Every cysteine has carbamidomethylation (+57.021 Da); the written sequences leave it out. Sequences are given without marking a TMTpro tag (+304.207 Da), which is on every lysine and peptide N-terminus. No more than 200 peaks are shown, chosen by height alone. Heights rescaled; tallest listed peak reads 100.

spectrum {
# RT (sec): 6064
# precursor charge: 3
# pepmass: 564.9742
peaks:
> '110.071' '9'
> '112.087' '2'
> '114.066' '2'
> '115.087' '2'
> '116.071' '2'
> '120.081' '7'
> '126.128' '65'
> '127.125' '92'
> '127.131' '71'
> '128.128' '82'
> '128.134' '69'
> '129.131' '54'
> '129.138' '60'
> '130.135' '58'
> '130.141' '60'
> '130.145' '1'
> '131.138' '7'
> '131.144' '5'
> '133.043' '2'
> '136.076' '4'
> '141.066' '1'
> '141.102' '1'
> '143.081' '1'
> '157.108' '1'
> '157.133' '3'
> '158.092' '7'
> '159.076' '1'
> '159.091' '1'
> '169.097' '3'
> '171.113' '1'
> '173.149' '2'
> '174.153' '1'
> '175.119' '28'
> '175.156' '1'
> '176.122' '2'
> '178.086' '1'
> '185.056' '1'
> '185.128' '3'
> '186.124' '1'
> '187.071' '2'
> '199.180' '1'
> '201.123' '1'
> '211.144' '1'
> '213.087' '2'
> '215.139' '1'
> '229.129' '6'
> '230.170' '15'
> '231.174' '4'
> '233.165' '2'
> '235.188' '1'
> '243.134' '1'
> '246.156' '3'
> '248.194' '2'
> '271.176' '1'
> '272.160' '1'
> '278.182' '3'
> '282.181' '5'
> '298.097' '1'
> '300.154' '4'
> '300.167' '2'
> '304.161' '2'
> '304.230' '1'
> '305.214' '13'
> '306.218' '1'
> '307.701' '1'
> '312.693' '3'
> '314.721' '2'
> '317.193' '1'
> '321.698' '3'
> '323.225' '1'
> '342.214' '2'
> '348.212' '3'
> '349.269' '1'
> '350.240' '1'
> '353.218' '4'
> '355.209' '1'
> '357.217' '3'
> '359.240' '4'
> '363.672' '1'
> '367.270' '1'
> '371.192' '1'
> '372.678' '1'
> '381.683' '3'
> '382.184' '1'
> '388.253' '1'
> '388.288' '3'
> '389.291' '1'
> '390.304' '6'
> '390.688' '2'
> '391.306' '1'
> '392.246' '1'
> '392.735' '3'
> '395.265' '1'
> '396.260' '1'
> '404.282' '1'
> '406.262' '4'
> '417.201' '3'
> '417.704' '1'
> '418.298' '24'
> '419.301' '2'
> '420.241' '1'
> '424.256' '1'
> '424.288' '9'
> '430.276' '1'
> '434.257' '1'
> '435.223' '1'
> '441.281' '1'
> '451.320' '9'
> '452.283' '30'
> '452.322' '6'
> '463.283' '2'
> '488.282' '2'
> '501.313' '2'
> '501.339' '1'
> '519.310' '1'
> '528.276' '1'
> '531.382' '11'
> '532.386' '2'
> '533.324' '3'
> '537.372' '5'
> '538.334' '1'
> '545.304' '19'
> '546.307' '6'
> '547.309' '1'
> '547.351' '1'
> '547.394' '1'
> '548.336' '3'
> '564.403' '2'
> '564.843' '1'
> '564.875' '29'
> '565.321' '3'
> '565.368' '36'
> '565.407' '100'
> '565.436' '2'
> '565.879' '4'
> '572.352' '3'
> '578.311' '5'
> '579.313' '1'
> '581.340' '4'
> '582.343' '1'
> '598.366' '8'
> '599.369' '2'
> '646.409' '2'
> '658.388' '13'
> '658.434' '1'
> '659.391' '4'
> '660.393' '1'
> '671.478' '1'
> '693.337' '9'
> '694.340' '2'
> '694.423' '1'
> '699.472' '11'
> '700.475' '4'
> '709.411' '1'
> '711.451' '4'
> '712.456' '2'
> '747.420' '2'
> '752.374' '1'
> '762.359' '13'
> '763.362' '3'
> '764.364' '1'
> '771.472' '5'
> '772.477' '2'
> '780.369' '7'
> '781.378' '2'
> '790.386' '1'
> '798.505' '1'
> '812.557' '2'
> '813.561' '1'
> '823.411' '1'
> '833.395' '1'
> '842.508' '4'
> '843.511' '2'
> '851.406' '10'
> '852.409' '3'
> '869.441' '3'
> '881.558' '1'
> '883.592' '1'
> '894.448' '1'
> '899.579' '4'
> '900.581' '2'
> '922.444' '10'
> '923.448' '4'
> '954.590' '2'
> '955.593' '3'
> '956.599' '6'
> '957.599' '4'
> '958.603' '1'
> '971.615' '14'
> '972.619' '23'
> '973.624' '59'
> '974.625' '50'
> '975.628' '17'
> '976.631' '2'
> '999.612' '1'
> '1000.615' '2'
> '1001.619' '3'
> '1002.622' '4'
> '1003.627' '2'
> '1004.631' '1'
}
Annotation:
175.119,y1
246.156,y2
359.240,y3
488.282,y4
545.304,y5
658.388,y6
771.472,y7
842.508,y8
406.262,b1
463.283,b2
578.311,b3
693.337,b4
780.369,b5
851.406,b6
922.444,b7
157.108,y1-H2O
158.092,y1-NH3
229.129,y2-NH3
342.214,y3-NH3
528.276,y5-NH3
762.359,b5-H2O
833.395,b6-H2O
752.374,a5
823.411,a6
894.448,a7
300.154,int LGE
371.192,int GELA
112.087,immonium R-NH3
305.214,whole tag
126.128,tag reporter
127.125,tag reporter
127.131,tag reporter
128.128,tag reporter
128.134,tag reporter
129.131,tag reporter
129.138,tag reporter
130.135,tag reporter
130.141,tag reporter
130.145,tag reporter
131.138,tag reporter
131.144,tag reporter
176.122,y1 iso1
306.218,whole tag iso1
546.307,y5 iso1
547.309,y5 iso2
579.313,b3 iso1
659.391,y6 iso1
660.393,y6 iso2
694.340,b4 iso1
763.362,b5-H2O iso1
764.364,b5-H2O iso2
772.477,y7 iso1
781.378,b5 iso1
843.511,y8 iso1
852.409,b6 iso1
923.448,b7 iso1
Candidate sequences: {"TGDDSAALLGELAR": "near certain, 99%"}
Modifications: only the fixed ones
Matched intensity: 54%
Bonds covered: 13 of 13
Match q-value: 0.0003
Taxon: Homo sapiens
Stretches of unproven order: none
Further peaks fit a co-eluting peptide: LLPALAAR, charge 2, m/z 564.88; its peaks: y3 317.193, y4 430.276, y5 501.313, b2 531.382, y6 598.366, b4 699.472, y7 711.451, b5 812.557, b6 883.592

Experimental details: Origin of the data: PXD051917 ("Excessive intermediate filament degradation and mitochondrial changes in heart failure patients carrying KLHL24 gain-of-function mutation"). This one is from Homo sapiens. The study asks how a gain-of-function mutation in the ubiquitin ligase adaptor KLHL24 causes heart failure. It compares patient-derived induced pluripotent stem cell cardiomyocytes carrying the mutation with gene-repaired isogenic controls by TMT proteomics, and patient left ventricle tissue with control tissue by label-free proteomics. enzyme=trypsin. Mass spectrometer Orbitrap Exploris 480, fragmentation HCD.